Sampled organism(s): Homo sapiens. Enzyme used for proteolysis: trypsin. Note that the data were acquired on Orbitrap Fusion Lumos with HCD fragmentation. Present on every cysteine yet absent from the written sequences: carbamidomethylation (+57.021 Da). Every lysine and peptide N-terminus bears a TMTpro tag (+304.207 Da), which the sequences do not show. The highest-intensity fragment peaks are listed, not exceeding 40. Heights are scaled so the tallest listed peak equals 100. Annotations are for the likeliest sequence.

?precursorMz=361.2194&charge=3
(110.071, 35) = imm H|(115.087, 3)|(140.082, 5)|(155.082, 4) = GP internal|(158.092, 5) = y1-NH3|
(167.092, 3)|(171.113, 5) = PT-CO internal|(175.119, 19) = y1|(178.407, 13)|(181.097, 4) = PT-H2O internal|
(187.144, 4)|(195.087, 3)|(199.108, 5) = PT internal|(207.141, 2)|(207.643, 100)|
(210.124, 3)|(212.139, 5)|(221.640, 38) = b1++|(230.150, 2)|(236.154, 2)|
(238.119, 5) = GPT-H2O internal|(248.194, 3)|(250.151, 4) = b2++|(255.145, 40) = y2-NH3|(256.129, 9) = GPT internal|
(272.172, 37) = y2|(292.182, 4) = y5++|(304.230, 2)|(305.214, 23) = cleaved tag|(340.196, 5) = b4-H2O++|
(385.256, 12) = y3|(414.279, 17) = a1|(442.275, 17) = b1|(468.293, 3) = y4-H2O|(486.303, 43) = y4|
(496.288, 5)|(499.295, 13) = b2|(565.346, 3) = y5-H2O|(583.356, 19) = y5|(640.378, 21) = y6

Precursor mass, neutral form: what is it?
It comes to 1080.636 Da, via (m/z − 1.00728) × 3.

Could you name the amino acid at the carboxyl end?
It is arginine (R).

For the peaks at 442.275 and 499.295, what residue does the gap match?
Observed 57.020, residue mass 57.021, matched to glycine (G).

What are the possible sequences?
HGPTIPR - confident

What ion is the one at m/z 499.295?
Ion b2 is the peak at m/z 499.295: the first 2 residues (HG), charge 1+.

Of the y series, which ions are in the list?
y1, y2, y3, y4, y5 and y6.

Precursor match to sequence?
The theoretical m/z is 361.2194, which gives an error of -0.1 ppm.